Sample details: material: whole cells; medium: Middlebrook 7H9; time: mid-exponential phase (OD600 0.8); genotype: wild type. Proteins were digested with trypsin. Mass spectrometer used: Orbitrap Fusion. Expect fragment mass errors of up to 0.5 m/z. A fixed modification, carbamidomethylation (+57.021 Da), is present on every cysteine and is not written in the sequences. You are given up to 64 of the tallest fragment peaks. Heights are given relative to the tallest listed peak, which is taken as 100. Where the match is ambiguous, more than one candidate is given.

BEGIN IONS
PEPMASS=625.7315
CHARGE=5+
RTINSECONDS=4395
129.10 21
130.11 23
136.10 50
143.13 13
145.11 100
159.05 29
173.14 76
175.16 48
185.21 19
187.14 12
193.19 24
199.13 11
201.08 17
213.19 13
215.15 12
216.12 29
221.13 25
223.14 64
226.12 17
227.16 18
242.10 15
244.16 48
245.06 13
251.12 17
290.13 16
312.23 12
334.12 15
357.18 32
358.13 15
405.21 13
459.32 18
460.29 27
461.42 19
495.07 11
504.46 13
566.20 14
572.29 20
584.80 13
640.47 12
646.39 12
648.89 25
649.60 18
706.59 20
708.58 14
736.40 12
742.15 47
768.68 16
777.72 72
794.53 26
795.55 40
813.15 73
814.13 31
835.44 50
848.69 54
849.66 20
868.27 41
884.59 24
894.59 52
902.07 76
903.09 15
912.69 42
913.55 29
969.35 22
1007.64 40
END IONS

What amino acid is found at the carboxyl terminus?
R (arginine).

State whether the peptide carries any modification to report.
No, there is none to report.

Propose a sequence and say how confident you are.
TASYTVARPLQLGAAAAADRPDVQELFHR
P(correct): 99%

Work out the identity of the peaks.
imm. Y = 136.10 | a(2) = 145.11 | b(2) = 173.14 | y(1) = 175.16 | b(3)-H2O = 242.10 | y(2) = 312.23 | b(4)-H2O = 405.21 | y(3) = 459.32 | y(15)^3 = 566.20 | y(4) = 572.29 | y(10)^2 = 648.89 | y(11)^2 or b(14)-H2O^2 = 706.59 | y(12)^2 or b(15)-H2O^2 = 742.15 | b(16)-H2O^2 or y(13)^2 = 777.72 | y(14)^2 = 813.15 | y(15)^2 = 848.69 | y(17)^2 = 912.69 | y(18)^2 = 969.35

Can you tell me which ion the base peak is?
The ion a(2) accounts for m/z 145.11: the first 2 residues (TA), charge 1+, minus CO.

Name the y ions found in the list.
y1, y2, y3, y4, y10, y14, y15, y17 and y18.